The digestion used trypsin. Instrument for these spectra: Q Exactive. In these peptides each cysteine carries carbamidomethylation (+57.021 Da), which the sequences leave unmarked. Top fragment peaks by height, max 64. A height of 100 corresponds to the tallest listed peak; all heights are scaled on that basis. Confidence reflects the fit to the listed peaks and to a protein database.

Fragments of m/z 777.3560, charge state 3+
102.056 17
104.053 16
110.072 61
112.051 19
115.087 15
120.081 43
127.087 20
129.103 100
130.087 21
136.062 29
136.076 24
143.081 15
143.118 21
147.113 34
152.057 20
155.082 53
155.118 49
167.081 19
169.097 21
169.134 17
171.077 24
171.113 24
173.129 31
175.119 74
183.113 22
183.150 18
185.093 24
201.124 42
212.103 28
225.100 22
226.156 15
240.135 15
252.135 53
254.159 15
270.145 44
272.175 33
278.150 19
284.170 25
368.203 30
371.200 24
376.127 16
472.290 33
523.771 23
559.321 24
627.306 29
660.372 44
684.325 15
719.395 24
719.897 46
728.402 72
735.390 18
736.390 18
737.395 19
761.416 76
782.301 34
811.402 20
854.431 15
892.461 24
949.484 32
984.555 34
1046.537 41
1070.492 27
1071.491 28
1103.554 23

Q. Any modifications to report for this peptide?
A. Yes, this peptide carries phosphorylation on T3.

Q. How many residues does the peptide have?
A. 23 residues in total.

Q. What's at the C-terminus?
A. Arginine, written R.

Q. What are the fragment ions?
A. 761.42 (y_7) | 175.12 (y_1) | 660.37 (y_6) | 1046.54 (y_10) | 782.30 (b_7) | 472.29 (y_4) | 949.48 (y_9) | 368.20 (b_3-H3PO4) | 212.10 (internal GPG) | 892.46 (y_8) | 559.32 (y_5) | 1103.55 (y_11) | 523.77 (y_10++) | 104.05 (immonium M) | 684.33 (b_7-H3PO4) | 854.43 (b_9-H3PO4)

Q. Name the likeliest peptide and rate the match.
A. RQT[Phospho]GMGALGSTSGPGMTTSPVTR - confident, 98%

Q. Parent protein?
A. phosphoinositide 5-phosphatase (NCU03298, Q7SEP4), residues 1129 to 1151.

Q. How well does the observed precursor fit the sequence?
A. The mass error is -4.0 ppm, as the calculated m/z is 777.3591.

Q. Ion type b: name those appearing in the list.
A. b7.